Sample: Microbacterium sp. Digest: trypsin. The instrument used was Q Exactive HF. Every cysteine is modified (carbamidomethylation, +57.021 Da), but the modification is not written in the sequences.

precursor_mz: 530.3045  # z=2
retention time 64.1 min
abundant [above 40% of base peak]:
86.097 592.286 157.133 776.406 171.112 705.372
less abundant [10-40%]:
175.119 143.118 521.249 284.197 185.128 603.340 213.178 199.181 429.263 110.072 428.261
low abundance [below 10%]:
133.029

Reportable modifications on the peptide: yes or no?
Negative.

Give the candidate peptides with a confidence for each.
- VALAIAMSGAR, 0.99

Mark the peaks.
86.097 is Imm-L/I, 592.286 is y6, 157.133 is int. AL-CO, 776.406 is y8, 171.112 is b2, 705.372 is y7, 175.119 is y1, 143.118 is a2, 521.249 is y5, 284.197 is b3, 185.128 is int. AL

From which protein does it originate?
Primosomal protein (PWF71_06030, A0AAJ5VDH8, Microbacterium maritypicum), residues 472 to 482; the same sequence is also encoded elsewhere (other genes: 2).

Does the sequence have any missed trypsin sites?
Count: 0.

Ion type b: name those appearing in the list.
b2 and b3.